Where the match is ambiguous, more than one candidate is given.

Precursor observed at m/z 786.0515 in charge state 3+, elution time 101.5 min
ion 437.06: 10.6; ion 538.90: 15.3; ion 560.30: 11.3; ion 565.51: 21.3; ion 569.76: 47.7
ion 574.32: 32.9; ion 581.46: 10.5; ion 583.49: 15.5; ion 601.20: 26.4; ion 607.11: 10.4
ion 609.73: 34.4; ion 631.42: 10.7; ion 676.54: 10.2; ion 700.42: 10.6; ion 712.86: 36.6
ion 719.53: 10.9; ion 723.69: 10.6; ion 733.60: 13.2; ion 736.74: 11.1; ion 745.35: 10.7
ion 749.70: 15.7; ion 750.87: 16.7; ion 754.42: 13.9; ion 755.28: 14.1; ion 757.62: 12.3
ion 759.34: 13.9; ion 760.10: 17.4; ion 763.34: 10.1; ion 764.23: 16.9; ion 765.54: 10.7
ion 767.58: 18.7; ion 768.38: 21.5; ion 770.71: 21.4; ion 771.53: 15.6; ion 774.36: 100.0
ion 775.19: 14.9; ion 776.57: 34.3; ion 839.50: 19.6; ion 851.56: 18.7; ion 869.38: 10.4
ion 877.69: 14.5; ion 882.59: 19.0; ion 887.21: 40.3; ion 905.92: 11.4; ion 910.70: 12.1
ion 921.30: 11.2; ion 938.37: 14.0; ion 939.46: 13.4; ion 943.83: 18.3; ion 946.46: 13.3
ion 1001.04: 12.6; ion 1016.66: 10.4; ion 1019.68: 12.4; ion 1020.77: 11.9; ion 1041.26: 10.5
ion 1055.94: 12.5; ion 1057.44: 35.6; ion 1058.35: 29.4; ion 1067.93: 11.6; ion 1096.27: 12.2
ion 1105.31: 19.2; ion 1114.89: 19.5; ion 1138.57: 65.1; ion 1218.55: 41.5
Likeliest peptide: (cam)-ANSGHPGLPMGAAPMAYTLWTR
Confidence in the match: doubtful
Neutral mass: 2355.133 Da
Annotated peaks: 774.36 b8-NH3 or y14-H2O++, 1138.57 y9, 569.76 y9++, 1218.55 b13, 1057.44 y20++, 609.73 b13++, 574.32 b12++, 839.50 y6, 1114.89 y21++, 538.90 b11++, 759.34 b16++, 676.54 y5 or y19+++

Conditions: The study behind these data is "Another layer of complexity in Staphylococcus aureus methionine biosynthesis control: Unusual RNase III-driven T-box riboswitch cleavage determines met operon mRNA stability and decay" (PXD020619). Material from Staphylococcus aureus subsp. aureus str. Newman was analysed. Recorded for this sample: strain: Newman; material: cells; medium: chemically defined medium without methionine; treatment: methionine addition after methionine deprivation; dose: 10 mM methionine; time: 60 min after methionine addition; method: Orbitrap Elite, label-free. enzyme=trypsin. Peptide fragmentation: CID. Fragments were measured at unit resolution, so match them within 0.5 m/z.